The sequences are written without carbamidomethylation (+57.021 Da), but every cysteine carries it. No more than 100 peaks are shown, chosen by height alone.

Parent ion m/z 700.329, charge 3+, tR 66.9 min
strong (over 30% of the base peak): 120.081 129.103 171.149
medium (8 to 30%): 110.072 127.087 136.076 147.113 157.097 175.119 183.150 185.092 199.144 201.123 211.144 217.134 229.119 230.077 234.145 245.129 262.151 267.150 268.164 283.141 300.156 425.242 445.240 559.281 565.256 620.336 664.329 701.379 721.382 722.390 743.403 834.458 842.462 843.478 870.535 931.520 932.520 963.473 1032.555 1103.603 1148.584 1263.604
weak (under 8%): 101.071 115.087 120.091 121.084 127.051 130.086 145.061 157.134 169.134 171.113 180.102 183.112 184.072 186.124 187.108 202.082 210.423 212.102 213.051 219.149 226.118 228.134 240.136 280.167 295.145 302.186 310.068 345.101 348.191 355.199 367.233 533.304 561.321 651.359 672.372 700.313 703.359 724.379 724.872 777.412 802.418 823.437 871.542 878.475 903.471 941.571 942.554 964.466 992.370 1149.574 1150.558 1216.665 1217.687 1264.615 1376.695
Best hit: IM[Oxidation]EEDQFGSGFVAINPNSK (prob. 90%)
Molecular formula: C91H139N23O32S | Calculated mass: 2097.9677 Da | Matched intensity: 26% | Cleavages seen: 8 of 18
Fragment matches: 147.113 y(1), 234.145 y(2), 348.191 y(3), 445.240 y(4), 559.281 y(5), 672.372 y(6), 743.403 y(7), 842.462 y(8), 129.103 y(1)-H2O, 130.086 y(1)-NH3, 724.379 y(14)-H2O(2+), 724.872 y(14)-NH3(2+), 184.072 internal GSG-H2O, 202.082 internal GSG, 101.071 imm. Q, 120.081 imm. F, 121.084 imm. F isotope
Probable second peptide in the scan: VVSPLGVAIDGKGEIVTSDSR (3+), giving 175.119 y(1), 199.144 b(2), 262.151 y(2), 565.256 y(5), 664.329 y(6), 777.412 y(7), 963.473 y(9), 1148.584 y(11), 1376.695 y(13)

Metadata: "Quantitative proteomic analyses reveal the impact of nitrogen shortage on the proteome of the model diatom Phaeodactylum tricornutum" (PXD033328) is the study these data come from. Sampled organism(s): Phaeodactylum tricornutum. Conditions of this sample: strain: Pt1 CCMP2561; material: cells; time: 7 days. Digestion of the proteins employed trypsin. Fragmentation was carried out by HCD, with Q Exactive HF as the instrument.